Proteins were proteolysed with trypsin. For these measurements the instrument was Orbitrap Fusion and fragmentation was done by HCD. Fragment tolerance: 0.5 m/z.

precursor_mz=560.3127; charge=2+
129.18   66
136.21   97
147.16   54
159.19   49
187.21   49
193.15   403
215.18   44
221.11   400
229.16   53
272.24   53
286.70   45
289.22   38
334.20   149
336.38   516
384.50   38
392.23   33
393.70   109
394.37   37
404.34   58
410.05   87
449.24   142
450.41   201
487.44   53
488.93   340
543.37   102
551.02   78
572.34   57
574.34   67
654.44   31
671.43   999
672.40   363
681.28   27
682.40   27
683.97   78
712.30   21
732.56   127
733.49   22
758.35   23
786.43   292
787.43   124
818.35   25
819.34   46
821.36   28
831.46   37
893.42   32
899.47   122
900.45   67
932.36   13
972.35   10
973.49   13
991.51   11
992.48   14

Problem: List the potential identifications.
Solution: GYLDPAVTRK (confidence 99%)

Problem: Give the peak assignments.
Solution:
129.18: y1-H2O
136.21: imm Y
147.16: y1
193.15: a2
221.11: b2
334.20: b3
336.38: y6²⁺
393.70: y7²⁺
404.34: y3
449.24: b4
450.41: y8²⁺
574.34: y5
654.44: y6-NH3
671.43: y6
672.40: y6+i
786.43: y7
787.43: y7+i
899.47: y8
900.45: y8+i
973.49: b9

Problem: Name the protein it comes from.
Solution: Formin-like protein 2 (Fmnl2, A2APV2), residues 85 to 94.